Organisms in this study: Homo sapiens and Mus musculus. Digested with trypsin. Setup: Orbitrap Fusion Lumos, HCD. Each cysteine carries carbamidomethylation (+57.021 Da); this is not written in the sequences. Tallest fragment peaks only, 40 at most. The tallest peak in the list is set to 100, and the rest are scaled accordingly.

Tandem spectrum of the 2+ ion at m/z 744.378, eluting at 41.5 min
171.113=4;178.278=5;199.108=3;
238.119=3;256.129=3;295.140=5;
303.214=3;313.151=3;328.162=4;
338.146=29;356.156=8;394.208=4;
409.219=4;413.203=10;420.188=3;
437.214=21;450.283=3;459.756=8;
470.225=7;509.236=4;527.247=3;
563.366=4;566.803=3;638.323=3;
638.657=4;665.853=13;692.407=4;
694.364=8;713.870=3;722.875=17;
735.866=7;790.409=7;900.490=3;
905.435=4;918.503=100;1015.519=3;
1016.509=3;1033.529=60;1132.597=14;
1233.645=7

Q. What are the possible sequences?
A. [+43.0058]-GGPTVDPEELFRK (prob. 90%)

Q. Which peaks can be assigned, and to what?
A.
918.503 y7
1033.529 y8
338.146 b4-H2O
437.214 b5-H2O
1132.597 y9
665.853 y11 2+
413.203 int(PTVD)
694.364 y12 2+
459.756 y7 2+
356.156 b4
1233.645 y10
735.866 parent-NH3 2+
563.366 y4
692.407 y5
171.113 int(PT-CO)
328.162 a4
238.119 int(GPT-H2O)
303.214 y2
199.108 int(PT)
1016.509 y8-NH3
450.283 y3
1015.519 y8-H2O
900.490 y7-H2O
566.803 y9 2+
256.129 int(GPT)